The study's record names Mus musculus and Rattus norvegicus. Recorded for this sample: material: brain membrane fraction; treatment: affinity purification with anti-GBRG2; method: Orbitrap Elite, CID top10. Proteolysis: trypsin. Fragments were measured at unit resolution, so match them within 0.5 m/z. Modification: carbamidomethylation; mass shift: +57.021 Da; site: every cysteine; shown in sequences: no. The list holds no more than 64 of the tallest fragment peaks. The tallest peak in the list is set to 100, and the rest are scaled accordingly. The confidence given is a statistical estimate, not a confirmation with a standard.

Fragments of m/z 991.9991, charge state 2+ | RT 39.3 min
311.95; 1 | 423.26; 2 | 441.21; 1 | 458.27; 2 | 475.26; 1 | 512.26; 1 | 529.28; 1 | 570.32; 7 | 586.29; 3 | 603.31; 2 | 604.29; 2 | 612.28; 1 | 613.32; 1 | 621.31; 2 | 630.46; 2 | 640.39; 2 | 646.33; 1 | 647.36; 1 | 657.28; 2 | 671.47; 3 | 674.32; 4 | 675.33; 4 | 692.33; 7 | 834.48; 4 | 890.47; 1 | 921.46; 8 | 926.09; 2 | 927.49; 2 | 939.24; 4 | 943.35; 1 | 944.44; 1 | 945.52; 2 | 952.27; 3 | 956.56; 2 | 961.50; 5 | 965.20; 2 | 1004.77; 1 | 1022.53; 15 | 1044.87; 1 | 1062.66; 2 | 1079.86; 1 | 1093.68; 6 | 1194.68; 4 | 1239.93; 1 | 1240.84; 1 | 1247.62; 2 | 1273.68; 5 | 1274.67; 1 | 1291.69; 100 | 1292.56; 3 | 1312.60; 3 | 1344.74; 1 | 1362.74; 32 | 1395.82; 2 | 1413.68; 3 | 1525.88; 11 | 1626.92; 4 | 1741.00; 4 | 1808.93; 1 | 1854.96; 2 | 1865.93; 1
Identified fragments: {"y5": 570.32, "y6": 671.47, "y7": 834.48, "y8": 921.46, "y9": 1022.53, "y10": 1093.68, "y11": 1194.68, "y12": 1291.69, "y13": 1362.74, "y14": 1525.88, "y15": 1626.92, "y16": 1741.00, "b4": 458.27, "b6": 692.33, "b8": 890.47, "b9": 961.50, "b12": 1312.60, "b13": 1413.68, "b17": 1808.93, "y12-H2O": 1273.68, "b4-NH3": 441.21, "b5-H2O": 603.31, "b6-H2O": 674.32, "y12 13C": 1292.56}
Hits:
#1 KNNTYAPTATSYTPNLAR (99%)
PTMs: none
Monoisotopic mass: 1981.9858 Da
Error: -1.1 ppm
Explained intensity: 79%
Cleavages seen: 13 of 17
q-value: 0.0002
Protein: Gamma-aminobutyric acid receptor subunit alpha-1 (Gabra1, P62812)
Observed mass: 1981.984 Da